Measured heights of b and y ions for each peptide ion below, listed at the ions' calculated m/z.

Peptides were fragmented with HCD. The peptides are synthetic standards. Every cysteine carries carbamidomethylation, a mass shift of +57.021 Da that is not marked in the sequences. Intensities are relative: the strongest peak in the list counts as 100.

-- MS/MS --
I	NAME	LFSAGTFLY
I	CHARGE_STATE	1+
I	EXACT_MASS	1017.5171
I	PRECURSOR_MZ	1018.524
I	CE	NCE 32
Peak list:
182.081:5 = y1
261.160:100 = b2
295.165:32 = y2
348.192:42 = b3
419.229:29 = b4
442.234:4 = y3
476.250:9 = b5
577.298:32 = b6
671.340:1 = y6
724.366:13 = b7
837.451:3 = b8

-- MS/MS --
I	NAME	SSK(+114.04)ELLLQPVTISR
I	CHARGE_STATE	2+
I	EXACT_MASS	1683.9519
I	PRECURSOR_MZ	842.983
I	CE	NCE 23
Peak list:
175.119:3 = y1
262.151:12 = y2
375.235:6 = y3
417.209:12 = b3
476.283:13 = y4
546.252:14 = b4
575.351:2 = y5
659.336:26 = b5
672.404:100 = y6
712.411:2 = b12++
755.951:19 = y12++
772.420:41 = b6
799.467:3 = y13++
800.462:71 = y7
885.504:48 = b7
913.547:67 = y8
1013.563:57 = b8
1026.631:43 = y9
1139.715:24 = y10
1209.684:7 = b10
1268.757:18 = y11
1310.731:3 = b11
1423.816:4 = b12
1510.848:2 = b13

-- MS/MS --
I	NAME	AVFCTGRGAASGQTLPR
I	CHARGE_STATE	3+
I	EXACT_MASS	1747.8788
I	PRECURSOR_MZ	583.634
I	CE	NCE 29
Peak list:
171.113:13 = b2
175.119:2 = y1
272.172:5 = y2
318.181:2 = b3
385.256:3 = y3
486.303:9 = y4
585.821:9 = y12++
614.362:3 = y5
636.344:28 = y13++
671.383:8 = y6
716.360:44 = y14++
758.416:7 = y7
789.894:100 = y15++
829.453:4 = y8
839.428:2 = y16++
920.441:1 = b9
957.511:2 = y10
991.478:2 = b10

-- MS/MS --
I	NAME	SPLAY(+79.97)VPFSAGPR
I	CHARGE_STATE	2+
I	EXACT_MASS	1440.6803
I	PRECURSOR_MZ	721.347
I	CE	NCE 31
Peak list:
185.092:22 = b2
272.172:2 = y2
298.176:24 = b3
329.193:6 = y3
366.195:2 = y7++
369.213:18 = b4
400.230:4 = y4
487.262:8 = y5
572.763:2 = y10++
612.243:24 = b5
629.305:3 = y11++
634.331:4 = y6
677.831:18 = y12++
711.311:10 = b6
731.383:100 = y7
830.452:30 = y8
1073.482:42 = y9
1144.519:54 = y10
1257.603:19 = y11

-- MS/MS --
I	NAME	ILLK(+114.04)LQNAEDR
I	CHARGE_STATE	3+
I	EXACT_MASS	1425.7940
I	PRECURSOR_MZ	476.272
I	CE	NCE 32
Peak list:
175.119:25 = y1
227.175:41 = b2
290.146:17 = y2
340.259:3 = b3
419.188:28 = y3
490.226:37 = y4
544.278:25 = y8++
582.397:8 = b4
600.820:19 = y9++
604.269:48 = y5
657.362:4 = y10++
732.327:48 = y6
845.411:100 = y7
1087.549:11 = y8

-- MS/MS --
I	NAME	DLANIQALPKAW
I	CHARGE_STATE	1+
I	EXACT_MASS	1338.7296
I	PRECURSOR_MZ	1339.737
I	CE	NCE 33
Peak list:
205.097:1 = y1
229.118:12 = b2
276.134:5 = y2
300.155:16 = b3
404.229:11 = y3
414.198:49 = b4
501.282:100 = y4
527.282:39 = b5
614.366:19 = y5
655.341:13 = b6
685.403:7 = y6
726.378:45 = b7
813.462:4 = y7
839.462:10 = b8
926.546:2 = y8
1040.589:1 = y9
1135.647:10 = b11